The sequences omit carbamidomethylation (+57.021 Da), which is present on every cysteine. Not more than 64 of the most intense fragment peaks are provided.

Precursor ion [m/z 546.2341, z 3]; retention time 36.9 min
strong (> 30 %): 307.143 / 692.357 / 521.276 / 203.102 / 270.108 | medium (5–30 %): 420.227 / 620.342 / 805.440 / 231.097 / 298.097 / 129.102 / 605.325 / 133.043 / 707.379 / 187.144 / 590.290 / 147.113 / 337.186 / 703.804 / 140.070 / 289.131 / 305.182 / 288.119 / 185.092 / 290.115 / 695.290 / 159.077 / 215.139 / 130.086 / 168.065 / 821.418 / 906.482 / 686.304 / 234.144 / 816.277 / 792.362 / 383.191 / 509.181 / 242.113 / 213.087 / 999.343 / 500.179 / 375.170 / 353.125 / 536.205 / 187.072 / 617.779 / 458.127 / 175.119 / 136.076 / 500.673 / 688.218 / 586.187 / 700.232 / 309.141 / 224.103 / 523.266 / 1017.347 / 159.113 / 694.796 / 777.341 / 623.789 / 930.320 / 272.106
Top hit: TECHCQNSVTICK (99%)
Modified residues: only the fixed ones | Formula: C63H105N21O24S3 | Monoisotopic mass: 1635.6803 Da | Precursor error: +0.1 ppm | Matched intensity: 59% | Backbone bonds with an ion: 10 of 12 | Protein: Thrombospondin-1 (THBS1, P07996) | Location: 337-349 | Protein's organism: Homo sapiens | Residues whose order the peaks leave open: T1-E2, H4-C5
Fragment ions: {"129.10": "y1-H2O", "130.09": "y1-NH3", "133.04": "imm C(cam)", "147.11": "y1", "187.14": "int(TI-CO)", "203.10": "a2", "213.09": "b2-H2O", "215.14": "int(TI)", "231.10": "b2", "289.13": "y2-H2O", "290.12": "y2-NH3", "298.10": "int(CH)", "307.14": "y2", "375.17": "int(TIC)", "420.23": "y3", "458.13": "int(CHC)", "500.18": "b8-H2O^2+", "509.18": "b8^2+", "521.28": "y4", "586.19": "int(CHCQ)", "620.34": "y5", "623.79": "y10^2+", "688.22": "b5", "694.80": "y11-H2O^2+", "695.29": "y11-NH3^2+", "703.80": "y11^2+", "707.38": "y6", "816.28": "b6", "821.42": "y7", "930.32": "b7", "999.34": "b8-H2O", "1017.35": "b8"}

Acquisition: This one is from Homo sapiens. Fragmentation was carried out by HCD.